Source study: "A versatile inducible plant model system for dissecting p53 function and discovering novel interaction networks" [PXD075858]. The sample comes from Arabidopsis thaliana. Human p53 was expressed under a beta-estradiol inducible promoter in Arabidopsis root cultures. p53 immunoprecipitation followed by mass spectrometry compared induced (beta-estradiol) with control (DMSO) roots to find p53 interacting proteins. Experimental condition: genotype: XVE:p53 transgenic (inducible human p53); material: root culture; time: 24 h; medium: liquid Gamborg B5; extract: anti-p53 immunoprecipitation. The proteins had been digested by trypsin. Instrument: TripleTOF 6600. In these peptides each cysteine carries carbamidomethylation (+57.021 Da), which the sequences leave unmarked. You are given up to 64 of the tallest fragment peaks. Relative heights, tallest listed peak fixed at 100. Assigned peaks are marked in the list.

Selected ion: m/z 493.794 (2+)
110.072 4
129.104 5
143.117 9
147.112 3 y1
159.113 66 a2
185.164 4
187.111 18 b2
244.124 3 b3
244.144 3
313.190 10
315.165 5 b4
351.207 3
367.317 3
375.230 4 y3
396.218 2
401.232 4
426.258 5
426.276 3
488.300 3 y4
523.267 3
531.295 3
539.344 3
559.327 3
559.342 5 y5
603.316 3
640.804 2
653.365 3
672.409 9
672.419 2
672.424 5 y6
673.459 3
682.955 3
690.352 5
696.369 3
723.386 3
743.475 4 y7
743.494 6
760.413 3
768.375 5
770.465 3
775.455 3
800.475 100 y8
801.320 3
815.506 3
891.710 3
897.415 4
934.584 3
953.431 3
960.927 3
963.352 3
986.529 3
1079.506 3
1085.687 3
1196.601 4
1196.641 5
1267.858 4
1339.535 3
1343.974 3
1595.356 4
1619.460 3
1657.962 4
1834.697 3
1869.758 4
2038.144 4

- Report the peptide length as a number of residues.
  The peptide is 10 residues long.

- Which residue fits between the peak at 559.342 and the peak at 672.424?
  The difference is 113.082, which corresponds to leucine or isoleucine (L/I), residue mass 113.084.

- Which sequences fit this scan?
  SVGAIAIIDK, probability 0.99

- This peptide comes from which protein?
  Subtilisin-like protease SBT4.12 (SBT4.12, Q8L7D2), residues 403 to 412; number of other genes with the same peptide: 4.